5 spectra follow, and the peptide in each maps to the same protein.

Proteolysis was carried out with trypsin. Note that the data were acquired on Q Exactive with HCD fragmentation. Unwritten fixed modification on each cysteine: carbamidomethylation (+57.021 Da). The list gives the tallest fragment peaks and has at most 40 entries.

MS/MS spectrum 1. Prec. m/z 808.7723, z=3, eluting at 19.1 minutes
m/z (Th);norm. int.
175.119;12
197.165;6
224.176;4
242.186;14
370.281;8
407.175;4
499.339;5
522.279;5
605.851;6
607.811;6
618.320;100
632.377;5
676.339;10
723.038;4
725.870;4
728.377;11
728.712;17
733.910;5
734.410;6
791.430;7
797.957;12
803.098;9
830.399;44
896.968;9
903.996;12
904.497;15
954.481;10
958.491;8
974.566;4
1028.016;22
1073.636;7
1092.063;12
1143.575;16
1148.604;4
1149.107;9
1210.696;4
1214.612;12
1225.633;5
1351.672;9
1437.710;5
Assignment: KLKFDTLQVHAGQKPDPTTGSR
Certainty: high
Ions assigned: 175.119 is y1, 224.176 is b2-H2O, 242.186 is b2, 370.281 is b3, 499.339 is b4-H2O, 605.851 is b10++, 607.811 is y12++, 618.320 is y6, 632.377 is b5, 676.339 is y13++, 725.870 is y14++, 728.377 is y20+++, 728.712 is y20+++ isotope, 733.910 is b13++, 734.410 is b13++ isotope, 797.957 is b14++, 803.098 is parent-NH3+++, 830.399 is y8, 896.968 is y17++, 903.996 is b16++, 904.497 is b16++ isotope, 954.481 is y18++, 958.491 is y9, 974.566 is b8, 1028.016 is y19++, 1073.636 is b9, 1092.063 is y20++, 1143.575 is y11, 1148.604 is y21++, 1149.107 is y21++ isotope, 1210.696 is b10, 1214.612 is y12, 1351.672 is y13

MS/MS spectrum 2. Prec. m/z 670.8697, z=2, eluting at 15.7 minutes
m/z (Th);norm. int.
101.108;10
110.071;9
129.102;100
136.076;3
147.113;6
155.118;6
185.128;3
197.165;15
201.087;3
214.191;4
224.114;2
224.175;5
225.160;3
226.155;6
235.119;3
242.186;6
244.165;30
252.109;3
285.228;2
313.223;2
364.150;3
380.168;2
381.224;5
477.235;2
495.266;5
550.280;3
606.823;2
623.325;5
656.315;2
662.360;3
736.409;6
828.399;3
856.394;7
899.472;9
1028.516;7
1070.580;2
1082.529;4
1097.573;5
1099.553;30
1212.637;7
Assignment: KIAEYLQNHPK
Certainty: high
Ions assigned: 101.108 is a1, 110.071 is immonium H, 129.102 is y1-H2O, 136.076 is immonium Y, 147.113 is y1, 185.128 is int(IA), 201.087 is int(AE), 214.191 is a2, 224.114 is int(NH-CO), 224.175 is b2-H2O, 225.160 is b2-NH3, 226.155 is y2-H2O, 235.119 is int(HP), 242.186 is b2, 244.165 is y2, 252.109 is int(NH), 285.228 is a3, 313.223 is b3, 364.150 is int(AEY), 380.168 is int(QNH), 381.224 is y3, 477.235 is int(IAEY), 495.266 is y4, 550.280 is y9++, 606.823 is y10++, 623.325 is y5, 662.360 is parent-NH3++, 736.409 is y6, 899.472 is y7, 1028.516 is y8, 1082.529 is y9-NH3, 1097.573 is b9, 1099.553 is y9, 1212.637 is y10

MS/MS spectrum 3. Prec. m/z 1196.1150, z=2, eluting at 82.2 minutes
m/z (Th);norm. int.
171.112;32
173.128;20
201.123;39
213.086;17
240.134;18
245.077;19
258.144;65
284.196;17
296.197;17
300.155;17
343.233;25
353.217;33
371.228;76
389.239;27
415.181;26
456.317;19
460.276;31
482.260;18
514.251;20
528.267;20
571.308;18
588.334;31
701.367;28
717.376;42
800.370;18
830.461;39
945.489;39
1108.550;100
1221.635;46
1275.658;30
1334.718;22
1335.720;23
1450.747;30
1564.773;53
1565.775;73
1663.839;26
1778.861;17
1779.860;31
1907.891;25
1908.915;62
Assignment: LSIGIEDVDDLIYDIEQALEK
Certainty: high
Ions assigned: 171.112 is int(IG), 173.128 is a2, 201.123 is b2, 245.077 is int(ED), 258.144 is y2-H2O, 284.196 is int(IGI), 296.197 is b3-H2O, 300.155 is int(GIE), 343.233 is a4, 353.217 is b4-H2O, 371.228 is b4, 389.239 is y3, 415.181 is int(GIED), 460.276 is y4, 571.308 is y5-NH3, 588.334 is y5, 717.376 is y6, 830.461 is y7, 945.489 is y8, 1108.550 is y9, 1221.635 is y10, 1334.718 is y11, 1335.720 is y11 isotope, 1564.773 is y13, 1565.775 is y13 isotope, 1663.839 is y14, 1778.861 is y15, 1779.860 is y15 isotope

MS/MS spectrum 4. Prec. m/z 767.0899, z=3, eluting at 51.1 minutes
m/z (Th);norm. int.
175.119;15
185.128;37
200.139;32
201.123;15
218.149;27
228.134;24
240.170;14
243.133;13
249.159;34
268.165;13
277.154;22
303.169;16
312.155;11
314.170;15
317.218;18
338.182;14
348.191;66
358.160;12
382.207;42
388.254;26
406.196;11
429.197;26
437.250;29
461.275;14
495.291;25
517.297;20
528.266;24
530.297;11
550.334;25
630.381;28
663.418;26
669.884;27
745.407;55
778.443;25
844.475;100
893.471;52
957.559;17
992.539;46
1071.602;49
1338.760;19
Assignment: ALYIESLGNPGINIVDIEAVAK
Certainty: high
Ions assigned: 185.128 is b2, 200.139 is y2-H2O, 201.123 is y2-NH3, 218.149 is y2, 228.134 is int(IN), 243.133 is int(IE), 249.159 is int(LY-CO), 268.165 is int(PGI), 277.154 is int(LY), 314.170 is int(IEA), 317.218 is y3, 348.191 is b3, 358.160 is int(DIE), 382.207 is int(LGNP), 388.254 is y4, 406.196 is int(YIE), 429.197 is int(DIEA), 461.275 is b4, 495.291 is int(PGINI), 517.297 is y5, 630.381 is y6, 669.884 is y13++, 745.407 is y7, 844.475 is y8, 957.559 is y9, 1071.602 is y10, 1338.760 is y13
Likely also present: AAYTMLLNESGGVVDDLIVYR, 3+, precursor 767.06. Ions: 175.119 is y1, 338.182 is y2, 437.250 is y3, 550.334 is y4, 663.418 is y5, 778.443 is y6, 893.471 is y7, 992.539 is y8

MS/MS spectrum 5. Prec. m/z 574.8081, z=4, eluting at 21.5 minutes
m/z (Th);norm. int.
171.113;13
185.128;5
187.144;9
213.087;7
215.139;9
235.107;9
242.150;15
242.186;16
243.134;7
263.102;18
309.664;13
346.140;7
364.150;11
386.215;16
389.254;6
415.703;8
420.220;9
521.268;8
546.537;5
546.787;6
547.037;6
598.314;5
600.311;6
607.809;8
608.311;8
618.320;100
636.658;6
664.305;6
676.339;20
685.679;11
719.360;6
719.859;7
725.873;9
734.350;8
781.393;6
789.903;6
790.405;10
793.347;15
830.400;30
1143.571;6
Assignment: LKFDTLQVHAGQKPDPTTGSR
Certainty: high
Ions assigned: 187.144 is int(TL-CO), 213.087 is int(PD), 215.139 is int(TL), 235.107 is int(FD-CO), 242.150 is int(LQ), 242.186 is b2, 263.102 is int(FD), 309.664 is y6++, 346.140 is int(FDT-H2O), 364.150 is int(FDT), 389.254 is b3, 415.703 is y8++, 420.220 is y4, 521.268 is y5, 546.537 is y20++++, 546.787 is y20++++ isotope, 547.037 is y20++++ 2nd isotope, 598.314 is y17+++, 600.311 is y6-H2O, 607.809 is y12++, 608.311 is y12++ isotope, 618.320 is y6, 636.658 is y18+++, 676.339 is y13++, 685.679 is y19+++, 725.873 is y14++, 781.393 is y15-NH3++, 789.903 is y15++, 790.405 is y15++ isotope, 830.400 is y8, 1143.571 is y11

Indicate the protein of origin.
O-acetylhomoserine/O-acetylserine sulfhydrylase (Cthe_1842, A3DGI4, Acetivibrio thermocellus).

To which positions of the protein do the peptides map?
KLKFDTLQVHAGQKPDPTTGSR (5-26), LKFDTLQVHAGQKPDPTTGSR (6-26), ALYIESLGNPGINIVDIEAVAK (151-172), KIAEYLQNHPK (304-314), LSIGIEDVDDLIYDIEQALEK (406-426).

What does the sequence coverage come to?
Of 430 residues, they cover 76 (18%).